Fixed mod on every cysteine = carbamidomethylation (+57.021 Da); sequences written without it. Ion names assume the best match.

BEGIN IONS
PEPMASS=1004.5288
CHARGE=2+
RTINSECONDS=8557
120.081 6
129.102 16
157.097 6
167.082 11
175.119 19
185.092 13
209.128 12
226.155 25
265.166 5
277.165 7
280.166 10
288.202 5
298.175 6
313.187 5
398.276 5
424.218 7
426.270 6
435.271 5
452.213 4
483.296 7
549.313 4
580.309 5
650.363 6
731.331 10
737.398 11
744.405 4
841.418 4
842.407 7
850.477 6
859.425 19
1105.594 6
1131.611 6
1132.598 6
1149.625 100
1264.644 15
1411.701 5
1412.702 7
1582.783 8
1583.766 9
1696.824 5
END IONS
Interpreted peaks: y1 175.119; y2 288.202; y3 435.271; y4 549.313; y5 650.363; y6 737.398; y7 850.477; y10 1149.625; y11 1264.644; y12 1411.701; y14 1582.783; b2 226.155; b3 313.187; b4 426.270; b5 483.296; b7 744.405; b8 859.425; y10-H2O 1131.611; y10-NH3 1132.598; b2-NH3 209.128; b6-NH3 580.309; b8-H2O 841.418; b8-NH3 842.407; a4 398.276; int. PS-CO 157.097; int. PS-H2O 167.082; int. PS 185.092; int. PSL-H2O 280.166; int. PSL 298.175; immonium F 120.081; y12 isotope 1412.702
Putative peptide: KPSLGNFDPTTLSTNFLR (99%)
Mods: none
Chemical formula: C90H142N24O28
Monoisotopic mass: 2007.0425 Da
Mass error: +0.3 ppm
Bonds covered: 14 of 17
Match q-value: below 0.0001
Protein's organism: Proteus mirabilis
Observed mass: 2007.043 Da
Stretches of unproven order: K1-P2, P9-T11

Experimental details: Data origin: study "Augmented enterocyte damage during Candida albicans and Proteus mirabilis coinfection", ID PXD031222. The study covers Candida albicans and Proteus mirabilis HI4320. Recorded for this sample: strain: HI4320; medium: KBM cell culture medium; treatment: none (unconditioned medium); time: 5 h. Proteins were subjected to digestion with trypsin. Analysis was carried out on Q Exactive HF.